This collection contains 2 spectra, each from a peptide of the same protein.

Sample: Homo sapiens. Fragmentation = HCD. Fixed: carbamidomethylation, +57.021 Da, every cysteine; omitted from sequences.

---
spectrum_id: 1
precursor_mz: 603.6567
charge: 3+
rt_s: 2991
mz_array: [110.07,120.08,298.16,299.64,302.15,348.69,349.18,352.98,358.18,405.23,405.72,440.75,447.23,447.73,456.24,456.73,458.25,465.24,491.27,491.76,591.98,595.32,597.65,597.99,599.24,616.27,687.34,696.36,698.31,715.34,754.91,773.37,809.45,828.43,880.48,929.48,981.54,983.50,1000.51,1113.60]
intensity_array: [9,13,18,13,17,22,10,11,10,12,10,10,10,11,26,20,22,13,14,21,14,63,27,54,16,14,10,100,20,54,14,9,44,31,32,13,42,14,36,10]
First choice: QTDRDVITALTHRPW
Confidence in the match: 0.99
Peak assignments: 110.07 [H immonium], 298.16 [y4(2+)], 299.64 [b5-18(2+)], 302.15 [y2], 348.69 [y5(2+)], 358.18 [b6(2+)], 405.23 [y6(2+)], 440.75 [y7(2+)], 456.24 [b8-18(2+)], 456.73 [b8-17(2+)], 458.25 [y3], 465.24 [b8(2+)], 491.27 [y8(2+)], 595.32 [y4], 597.65 [precursor-18(3+)], 597.99 [precursor-17(3+)], 599.24 [b5-17], 616.27 [b5], 687.34 [a6], 696.36 [y5], 715.34 [b6], 809.45 [y6], 828.43 [b7], 880.48 [y7], 929.48 [b8], 981.54 [y8], 1000.51 [b9], 1113.60 [b10]

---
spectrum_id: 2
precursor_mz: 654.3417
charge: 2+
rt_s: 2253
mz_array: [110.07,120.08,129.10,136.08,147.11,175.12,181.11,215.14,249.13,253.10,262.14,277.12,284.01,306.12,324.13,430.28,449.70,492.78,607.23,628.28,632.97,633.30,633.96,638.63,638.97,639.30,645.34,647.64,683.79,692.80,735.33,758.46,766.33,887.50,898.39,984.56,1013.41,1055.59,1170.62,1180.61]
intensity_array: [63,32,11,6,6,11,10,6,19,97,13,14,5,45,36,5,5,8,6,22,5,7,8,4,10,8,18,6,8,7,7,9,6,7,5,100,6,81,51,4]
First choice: HDAPENTLAAIR
Confidence in the match: 0.99
Peak assignments: 110.07 [H immonium], 175.12 [y1], 215.14 [internal TL], 253.10 [b2], 306.12 [b3-18], 324.13 [b3], 430.28 [y4], 492.78 [y9(2+)], 645.34 [precursor-18(2+)], 758.46 [y7], 887.50 [y8], 984.56 [y9], 1055.59 [y10], 1170.62 [y11]

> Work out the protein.
Glycerophosphodiester phosphodiesterase 1 (GDE1, Q9NZC3).

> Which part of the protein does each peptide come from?
HDAPENTLAAIR (75-86), QTDRDVITALTHRPW (215-229).

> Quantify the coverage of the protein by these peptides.
Covered residues: 27/331 (8%).